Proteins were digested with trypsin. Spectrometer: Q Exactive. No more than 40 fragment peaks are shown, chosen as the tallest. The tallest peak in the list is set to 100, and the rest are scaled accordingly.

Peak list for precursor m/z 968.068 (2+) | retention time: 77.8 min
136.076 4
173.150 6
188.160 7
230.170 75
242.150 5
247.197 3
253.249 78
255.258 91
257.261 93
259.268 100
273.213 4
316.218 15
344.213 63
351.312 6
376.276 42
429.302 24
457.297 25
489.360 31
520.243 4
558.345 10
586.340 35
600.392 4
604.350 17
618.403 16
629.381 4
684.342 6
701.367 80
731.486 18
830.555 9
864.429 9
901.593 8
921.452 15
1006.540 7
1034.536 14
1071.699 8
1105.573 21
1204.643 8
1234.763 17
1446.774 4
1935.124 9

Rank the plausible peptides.
(tmt)-NIEN(deam)YGLAVLEIK(tmt) - 99%

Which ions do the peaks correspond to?
376.276 → y1 +K(tmt)
489.360 → y2 +I
618.403 → y3 +E
731.486 → y4 +L
830.555 → y5 +V
901.593 → y6 +A
1071.699 → y8 +GL
1234.763 → y9 +Y
344.213 → b1 +(tmt)-N
457.297 → b2 +I
586.340 → b3 +E
701.367 → b4 +N(deam)
864.429 → b5 +Y
921.452 → b6 +G
1034.536 → b7 +L
1105.573 → b8 +A
1204.643 → b9 +V
1446.774 → b11 +LE
600.392 → y3-H2O
684.342 → b4-NH3
316.218 → a1
429.302 → a2
558.345 → a3
1006.540 → a7
1935.124 → precursor
242.150 → int GLA
136.076 → Y immonium
230.170 → cleaved tag

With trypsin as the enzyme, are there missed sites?
There are none.

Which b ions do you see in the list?
b1, b2, b3, b4, b5, b6, b7, b8, b9 and b11.

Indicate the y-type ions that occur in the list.
y1, y2, y3, y4, y5, y6, y8 and y9.

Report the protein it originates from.
p54 protein (p54, O49927, Pisum sativum), residues 124 to 136.